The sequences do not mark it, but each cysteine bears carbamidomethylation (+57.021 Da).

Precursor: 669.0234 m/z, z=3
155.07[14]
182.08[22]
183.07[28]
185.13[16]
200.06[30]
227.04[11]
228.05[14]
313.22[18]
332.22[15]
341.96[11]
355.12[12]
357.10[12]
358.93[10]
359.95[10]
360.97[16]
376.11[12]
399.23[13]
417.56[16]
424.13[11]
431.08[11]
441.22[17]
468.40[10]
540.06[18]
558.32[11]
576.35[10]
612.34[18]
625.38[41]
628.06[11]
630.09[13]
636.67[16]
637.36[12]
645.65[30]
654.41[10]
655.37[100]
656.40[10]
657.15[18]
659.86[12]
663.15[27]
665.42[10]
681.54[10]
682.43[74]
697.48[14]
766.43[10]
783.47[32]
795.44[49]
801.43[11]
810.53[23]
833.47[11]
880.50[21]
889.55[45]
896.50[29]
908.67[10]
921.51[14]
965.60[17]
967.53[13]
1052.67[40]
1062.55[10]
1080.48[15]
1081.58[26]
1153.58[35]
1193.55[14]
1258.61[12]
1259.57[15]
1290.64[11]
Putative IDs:
  QVSASELHTSGILGPETLR[Label:13C(6)15N(4)] (near certain, 99%)
PTMs: a heavy SILAC label on R19 | Mass error: -1.6 ppm | Explained intensity: 36% | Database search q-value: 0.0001 | Organism: Homo sapiens | Observed mass: 2004.048 Da | Order not shown by the fragments: Q1-V2, S3-A4, S5-L7, P15-E16, T17-L18
Ion assignments:
185.13 y1
399.23 y3
625.38 y5
313.22 y5++
682.43 y6
341.96 y6++
795.44 y7
908.67 y8
965.60 y9
1052.67 y10
1153.58 y11
1290.64 y12
810.53 y15++
889.55 y17++
665.42 y6-NH3
468.40 b9-H2O++
663.15 p-H2O+++

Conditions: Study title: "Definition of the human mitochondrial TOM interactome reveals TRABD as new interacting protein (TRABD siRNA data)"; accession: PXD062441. The specimen is from Homo sapiens. The sample: strain: HEK293 Flp-In T-REx; material: whole cell lysate; medium: SILAC DMEM high glucose with 10% dialyzed FBS; time: 72 h after siRNA transfection; silac mix: TRABD siRNA versus non-targeting siRNA. The enzyme used for digestion was trypsin. These are HCD spectra acquired on Orbitrap Ascend. Fragment tolerance: 0.5 m/z.